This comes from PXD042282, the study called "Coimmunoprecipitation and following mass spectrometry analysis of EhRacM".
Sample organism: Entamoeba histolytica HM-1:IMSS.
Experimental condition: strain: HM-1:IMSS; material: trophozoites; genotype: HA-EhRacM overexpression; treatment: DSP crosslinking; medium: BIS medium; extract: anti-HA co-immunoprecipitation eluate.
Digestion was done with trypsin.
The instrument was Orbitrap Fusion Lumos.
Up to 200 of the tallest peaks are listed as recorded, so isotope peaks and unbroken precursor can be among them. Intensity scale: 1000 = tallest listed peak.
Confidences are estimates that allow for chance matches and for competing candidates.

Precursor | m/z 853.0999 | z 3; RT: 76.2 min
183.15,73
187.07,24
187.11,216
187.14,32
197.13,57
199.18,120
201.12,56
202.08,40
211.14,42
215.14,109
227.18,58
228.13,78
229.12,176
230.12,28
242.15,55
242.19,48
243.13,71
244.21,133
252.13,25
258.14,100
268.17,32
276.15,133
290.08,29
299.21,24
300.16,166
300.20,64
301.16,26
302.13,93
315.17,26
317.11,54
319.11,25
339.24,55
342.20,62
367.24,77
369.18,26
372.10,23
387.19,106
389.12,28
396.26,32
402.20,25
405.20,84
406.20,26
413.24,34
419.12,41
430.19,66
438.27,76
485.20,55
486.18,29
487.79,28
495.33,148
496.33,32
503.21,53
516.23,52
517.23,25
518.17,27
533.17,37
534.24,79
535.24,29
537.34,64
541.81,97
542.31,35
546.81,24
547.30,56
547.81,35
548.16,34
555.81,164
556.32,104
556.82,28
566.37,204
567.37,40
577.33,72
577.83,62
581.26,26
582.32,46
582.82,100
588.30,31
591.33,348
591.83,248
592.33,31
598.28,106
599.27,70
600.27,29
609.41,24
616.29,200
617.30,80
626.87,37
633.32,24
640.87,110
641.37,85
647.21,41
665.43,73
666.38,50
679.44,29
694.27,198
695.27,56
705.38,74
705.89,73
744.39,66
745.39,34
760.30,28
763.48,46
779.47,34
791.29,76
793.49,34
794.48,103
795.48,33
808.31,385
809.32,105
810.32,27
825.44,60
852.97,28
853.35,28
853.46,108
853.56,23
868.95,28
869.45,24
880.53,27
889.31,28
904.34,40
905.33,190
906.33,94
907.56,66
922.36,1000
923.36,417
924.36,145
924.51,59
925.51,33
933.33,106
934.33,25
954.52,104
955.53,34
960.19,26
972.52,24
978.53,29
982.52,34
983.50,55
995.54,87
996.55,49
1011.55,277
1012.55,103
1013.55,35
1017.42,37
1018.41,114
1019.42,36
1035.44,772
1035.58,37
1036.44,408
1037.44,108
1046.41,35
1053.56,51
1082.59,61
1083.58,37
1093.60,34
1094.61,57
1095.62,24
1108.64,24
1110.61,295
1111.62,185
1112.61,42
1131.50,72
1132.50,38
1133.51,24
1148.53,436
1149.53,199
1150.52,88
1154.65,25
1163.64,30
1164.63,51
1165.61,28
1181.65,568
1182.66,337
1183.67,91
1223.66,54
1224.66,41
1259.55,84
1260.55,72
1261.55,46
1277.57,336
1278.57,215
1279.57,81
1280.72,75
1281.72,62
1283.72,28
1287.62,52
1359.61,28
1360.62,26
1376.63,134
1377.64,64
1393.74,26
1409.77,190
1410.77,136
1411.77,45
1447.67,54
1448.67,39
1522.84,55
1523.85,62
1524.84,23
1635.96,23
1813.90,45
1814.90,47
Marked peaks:
276.15	y2+ +EK
405.20	y3+ +E
534.24	y4+ +E
694.27	y5+ +C[+57.0215]
808.31	y6+ +N
922.36	y7+ +N
1035.44	y8+ +I
1148.53	y9+ +L
1277.57	y10+ +E
1376.63	y11+ +V
1447.67	y12+ +A
1813.90	y16+
187.11	b2+ +SV
302.13	b3+ +D
503.21	b5+ +SN
616.29	b6+ +L
744.39	b7+ +K
954.52	b9+ +PI
1011.55	b10+ +G
1110.61	b11+ +V
555.81	b11++
1181.65	b12+ +A
591.33	b12++
1280.72	b13+ +V
640.87	b13++
1409.77	b14+ +E
705.38	b14++
1522.84	b15+ +L
258.14	y2-H2O+
387.19	y3-H2O+
516.23	y4-H2O+
791.29	y6-NH3+
904.34	y7-H2O+
905.33	y7-NH3+
1017.42	y8-H2O+
1018.41	y8-NH3+
1131.50	y9-NH3+
1259.55	y10-H2O+
1359.61	y11-NH3+
485.20	b5-H2O+
486.18	b5-NH3+
598.28	b6-H2O+
599.27	b6-NH3+
1093.60	b11-NH3+
546.81	b11-H2O++
547.30	b11-NH3++
1163.64	b12-H2O+
1164.63	b12-NH3+
582.32	b12-H2O++
582.82	b12-NH3++
588.30	a6+
183.15	int PI-CO
199.18	int LI-CO
201.12	int VE-CO
202.08	int SN
211.14	int PI
215.14	int EL-CO
227.18	int LI
228.13	int NL
229.12	int VE
242.19	int LK
243.13	int EL
268.17	int PIG
290.08	int C[+57.0215]E
300.16	int AVE
315.17	int SNL
317.11	int DSN
339.24	int LKP
342.20	int VEL
367.24	int PIGV
389.12	int NNC[+57.0215]
396.26	int KPIG
413.24	int AVEL
419.12	int C[+57.0215]EE
430.19	int DSNL
438.27	int PIGVA
518.17	int NNC[+57.0215]E
533.17	int NC[+57.0215]EE
537.34	int PIGVAV
548.16	int C[+57.0215]EEE
230.12	int VE 13C
301.16	int AVE 13C
406.20	y3+ 13C
517.23	y4-H2O+ 13C
535.24	y4+ 13C
556.32	b11++ 13C
556.82	b11++ 13C2
591.83	b12++ 13C
592.33	b12++ 13C2
600.27	b6-NH3+ 13C
617.30	b6+ 13C
641.37	b13++ 13C
695.27	y5+ 13C
705.89	b14++ 13C
745.39	b7+ 13C
809.32	y6+ 13C
810.32	y6+ 13C2
906.33	y7-NH3+ 13C
923.36	y7+ 13C
924.36	y7+ 13C2
955.53	b9+ 13C
1012.55	b10+ 13C
1013.55	b10+ 13C2
1019.42	y8-NH3+ 13C
1036.44	y8+ 13C
1037.44	y8+ 13C2
1111.62	b11+ 13C
1112.61	b11+ 13C2
1132.50	y9-NH3+ 13C
1133.51	y9-NH3+ 13C2
1149.53	y9+ 13C
1182.66	b12+ 13C
1183.67	b12+ 13C2
1260.55	y10-H2O+ 13C
1261.55	y10-H2O+ 13C2
1278.57	y10+ 13C
1279.57	y10+ 13C2
1281.72	b13+ 13C
1360.62	y11-NH3+ 13C
1377.64	y11+ 13C
1410.77	b14+ 13C
1411.77	b14+ 13C2
1448.67	y12+ 13C
1523.85	b15+ 13C
1524.84	b15+ 13C2
1814.90	y16+ 13C
Sequence: SVDSNLKPIGVAVELINNC[+57.0215]EEEK - very high
PTMs: carbamidomethylation on C19
Molecular formula: C108H181N29O40S
Theoretical neutral mass: 2556.2741 Da
Bonds covered: 18 of 22
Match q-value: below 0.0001
Protein: Uncharacterized protein (EHI_059830, C4M342)
Protein positions: 357-379
Species: Entamoeba histolytica
Measured neutral mass: 2556.278 Da
Residues whose order the peaks leave open: S1-V2, S4-N5, P8-I9, E22-K23